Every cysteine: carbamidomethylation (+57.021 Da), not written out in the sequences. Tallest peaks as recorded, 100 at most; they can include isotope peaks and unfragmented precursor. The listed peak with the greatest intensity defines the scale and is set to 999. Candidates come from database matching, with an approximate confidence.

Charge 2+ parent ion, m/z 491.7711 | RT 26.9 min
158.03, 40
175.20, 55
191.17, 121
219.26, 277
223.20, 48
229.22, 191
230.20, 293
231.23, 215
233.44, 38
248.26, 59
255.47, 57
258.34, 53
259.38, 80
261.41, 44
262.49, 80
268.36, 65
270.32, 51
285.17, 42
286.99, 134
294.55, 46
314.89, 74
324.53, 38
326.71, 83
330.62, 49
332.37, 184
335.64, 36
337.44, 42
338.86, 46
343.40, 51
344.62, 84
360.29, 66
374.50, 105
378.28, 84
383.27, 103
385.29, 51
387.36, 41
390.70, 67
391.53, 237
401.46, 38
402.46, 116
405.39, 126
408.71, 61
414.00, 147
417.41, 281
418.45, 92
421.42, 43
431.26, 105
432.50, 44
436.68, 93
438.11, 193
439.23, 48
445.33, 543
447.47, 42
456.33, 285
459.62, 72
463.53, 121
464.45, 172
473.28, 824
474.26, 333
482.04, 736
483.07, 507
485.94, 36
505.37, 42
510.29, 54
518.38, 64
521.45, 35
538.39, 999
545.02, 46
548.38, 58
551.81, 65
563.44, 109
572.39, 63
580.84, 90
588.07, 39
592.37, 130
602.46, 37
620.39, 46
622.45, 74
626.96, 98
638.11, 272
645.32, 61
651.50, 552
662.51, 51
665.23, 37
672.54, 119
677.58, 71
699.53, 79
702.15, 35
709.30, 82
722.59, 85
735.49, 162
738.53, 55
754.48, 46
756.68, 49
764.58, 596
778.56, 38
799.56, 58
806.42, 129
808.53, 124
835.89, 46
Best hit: FALLFESR
Conf.: firm
PTMs: none
Molecular formula: C47H71N11O12
Calculated mass: 981.5284 Da
Share of listed intensity explained: 29%
Backbone bonds with an ion: 5 of 7
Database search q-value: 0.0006
Neutral mass: 981.528 Da
Order not fixed by the main ion series: F1-A2, E6-S7
Fragment assignments: 175.20 y1, 538.39 y4, 651.50 y5, 764.58 y6, 219.26 b2, 332.37 b3, 445.33 b4, 592.37 b5, 808.53 b7, 191.17 a2, 417.41 a4

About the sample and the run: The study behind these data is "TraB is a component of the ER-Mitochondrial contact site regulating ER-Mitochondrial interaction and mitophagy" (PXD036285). Organism: Arabidopsis thaliana. Conditions of this sample: material: cell suspension culture; strain: PSB-D. The protease used was trypsin. These spectra were measured on LTQ Orbitrap Velos. Fragments were measured at unit resolution, so match them within 0.5 m/z.